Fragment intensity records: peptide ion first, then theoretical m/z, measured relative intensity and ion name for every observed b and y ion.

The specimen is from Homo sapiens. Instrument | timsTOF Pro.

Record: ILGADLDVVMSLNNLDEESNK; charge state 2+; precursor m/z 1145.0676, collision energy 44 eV
mz=348.188 ab=100 ann=y3
mz=470.261 ab=81 ann=b5
mz=477.230 ab=65 ann=y4
mz=583.345 ab=80 ann=b6
mz=606.273 ab=60 ann=y5
mz=698.372 ab=52 ann=b7
mz=721.300 ab=59 ann=y6
mz=797.440 ab=78 ann=b8
mz=896.509 ab=65 ann=b9
mz=948.427 ab=50 ann=y8
mz=1027.549 ab=19 ann=b10
mz=1062.470 ab=48 ann=y9
mz=1114.581 ab=19 ann=b11
mz=1227.665 ab=79 ann=b12
mz=1262.586 ab=57 ann=y11
mz=1492.695 ab=50 ann=y13

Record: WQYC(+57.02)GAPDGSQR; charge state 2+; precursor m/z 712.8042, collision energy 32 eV
mz=315.145 ab=100 ann=b2
mz=447.231 ab=36 ann=y4
mz=478.208 ab=29 ann=b3
mz=562.258 ab=36 ann=y5
mz=638.239 ab=67 ann=b4
mz=659.311 ab=40 ann=y6
mz=695.261 ab=34 ann=b5
mz=730.348 ab=28 ann=y7
mz=766.298 ab=32 ann=b6
mz=787.369 ab=56 ann=y8
mz=947.400 ab=4 ann=y9
mz=1110.463 ab=34 ann=y10

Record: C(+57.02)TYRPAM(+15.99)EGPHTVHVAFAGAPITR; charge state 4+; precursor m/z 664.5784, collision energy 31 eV
mz=389.251 ab=46 ann=y3
mz=486.303 ab=76 ann=y4
mz=541.723 ab=42 ann=b9^2
mz=557.341 ab=42 ann=y5
mz=581.250 ab=34 ann=b4
mz=614.362 ab=100 ann=y6
mz=658.779 ab=55 ann=b11^2
mz=685.399 ab=69 ann=y7
mz=709.303 ab=43 ann=b12^2
mz=758.837 ab=51 ann=b13^2
mz=827.367 ab=56 ann=b14^2
mz=832.468 ab=40 ann=y8
mz=880.466 ab=54 ann=y17^2
mz=903.505 ab=37 ann=y9
mz=985.954 ab=99 ann=b17^2
mz=1002.573 ab=29 ann=y10
mz=1025.418 ab=15 ann=b8

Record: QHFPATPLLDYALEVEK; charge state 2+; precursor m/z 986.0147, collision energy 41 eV
mz=266.125 ab=67 ann=b2
mz=375.224 ab=35 ann=y3
mz=413.193 ab=100 ann=b3
mz=504.266 ab=48 ann=y4
mz=682.331 ab=60 ann=b6
mz=688.388 ab=23 ann=y6
mz=779.383 ab=10 ann=b7
mz=851.451 ab=20 ann=y7
mz=1079.562 ab=36 ann=y9
mz=1558.836 ab=13 ann=y14

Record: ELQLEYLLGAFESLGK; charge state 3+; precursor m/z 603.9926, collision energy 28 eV
mz=371.193 ab=60 ann=b3
mz=376.203 ab=75 ann=y7^2
mz=404.250 ab=88 ann=y4
mz=461.256 ab=53 ann=y9^2
mz=484.277 ab=57 ann=b4
mz=533.293 ab=14 ann=y5
mz=613.319 ab=58 ann=b5
mz=680.361 ab=63 ann=y6
mz=751.398 ab=31 ann=y7
mz=776.383 ab=100 ann=b6
mz=808.420 ab=87 ann=y8
mz=889.467 ab=61 ann=b7
mz=921.504 ab=57 ann=y9
mz=1197.651 ab=53 ann=y11

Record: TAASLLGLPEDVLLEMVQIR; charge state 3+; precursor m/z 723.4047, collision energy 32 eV
mz=331.161 ab=82 ann=b4
mz=416.262 ab=68 ann=y3
mz=444.245 ab=67 ann=b5
mz=515.330 ab=89 ann=y4
mz=557.329 ab=62 ann=b6
mz=614.351 ab=72 ann=b7
mz=646.370 ab=82 ann=y5
mz=727.435 ab=49 ann=b8
mz=775.413 ab=66 ann=y6
mz=888.497 ab=93 ann=y7
mz=1001.581 ab=41 ann=y8
mz=1068.557 ab=61 ann=b11
mz=1393.794 ab=100 ann=b14

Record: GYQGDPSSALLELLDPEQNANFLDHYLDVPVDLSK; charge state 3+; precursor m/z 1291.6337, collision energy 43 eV
mz=521.199 ab=69 ann=b5
mz=658.377 ab=100 ann=y6
mz=757.445 ab=40 ann=y7
mz=863.353 ab=50 ann=b9
mz=976.437 ab=85 ann=b10
mz=1157.571 ab=83 ann=y20^2
mz=1215.085 ab=72 ann=y21^2
mz=1271.627 ab=94 ann=y22^2
mz=1449.232 ab=73 ann=y25^2

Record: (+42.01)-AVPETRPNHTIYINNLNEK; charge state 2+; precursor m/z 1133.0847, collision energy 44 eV
mz=390.198 ab=100 ann=y3
mz=696.367 ab=34 ann=b6
mz=907.463 ab=56 ann=b8
mz=1007.516 ab=21 ann=y8
mz=1044.522 ab=65 ann=b9

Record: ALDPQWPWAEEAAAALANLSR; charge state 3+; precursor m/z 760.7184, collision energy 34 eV
mz=300.155 ab=50 ann=b3
mz=375.235 ab=100 ann=y3
mz=525.267 ab=42 ann=b5
mz=560.315 ab=67 ann=y5
mz=673.399 ab=22 ann=y6
mz=744.436 ab=40 ann=y7
mz=785.405 ab=48 ann=y15^2
mz=886.510 ab=25 ann=y9
mz=957.548 ab=59 ann=y10
mz=1065.515 ab=68 ann=b9
mz=1086.590 ab=48 ann=y11